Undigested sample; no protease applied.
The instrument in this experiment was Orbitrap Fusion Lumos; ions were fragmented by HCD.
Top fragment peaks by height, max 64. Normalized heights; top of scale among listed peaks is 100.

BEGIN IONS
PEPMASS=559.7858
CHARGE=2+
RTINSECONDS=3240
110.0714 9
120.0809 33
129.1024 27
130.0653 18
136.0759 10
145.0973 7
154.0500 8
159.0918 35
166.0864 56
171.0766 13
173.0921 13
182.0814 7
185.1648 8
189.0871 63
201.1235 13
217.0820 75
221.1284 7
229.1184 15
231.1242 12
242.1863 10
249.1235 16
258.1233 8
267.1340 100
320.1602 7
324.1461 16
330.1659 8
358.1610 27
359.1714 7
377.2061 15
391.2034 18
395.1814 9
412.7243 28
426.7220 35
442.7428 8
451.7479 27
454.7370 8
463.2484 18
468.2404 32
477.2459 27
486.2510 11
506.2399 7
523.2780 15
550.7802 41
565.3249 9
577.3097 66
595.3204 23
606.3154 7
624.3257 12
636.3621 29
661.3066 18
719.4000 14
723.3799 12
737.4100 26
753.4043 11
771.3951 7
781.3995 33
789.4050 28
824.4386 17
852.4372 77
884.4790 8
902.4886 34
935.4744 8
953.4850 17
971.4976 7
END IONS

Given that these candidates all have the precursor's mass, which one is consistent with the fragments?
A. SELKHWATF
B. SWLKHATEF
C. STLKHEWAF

Choice A, SELKHWATF.

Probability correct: 99%
Fragment ions: imm(H) at 110.0714, imm(F) at 120.0809, int. AT-CO at 145.0973, imm(W) at 159.0918, y1 at 166.0864, int. AT at 173.0921, a2 at 189.0871, b2 at 217.0820, int. LK at 242.1863, y2-H2O at 249.1235, int. WA at 258.1233, y2 at 267.1340, y3-H2O at 320.1602, int. HW at 324.1461, b3 at 330.1659, int. WAT at 359.1714, b6²⁺ at 391.2034, int. HWA at 395.1814, b7²⁺ at 426.7220, y7-H2O²⁺ at 442.7428, y7²⁺ at 451.7479, b8-H2O²⁺ at 468.2404, b8²⁺ at 477.2459, y4-H2O at 506.2399, int. KHWA at 523.2780, parent-H2O²⁺ at 550.7802, int. LKHW at 565.3249, b5-H2O at 577.3097, b5 at 595.3204, y5 at 661.3066, a6 at 753.4043, y6-H2O at 771.3951, b6 at 781.3995, y6 at 789.4050, a7 at 824.4386, b7 at 852.4372, y7-H2O at 884.4790, y7 at 902.4886, b8-H2O at 935.4744, b8 at 953.4850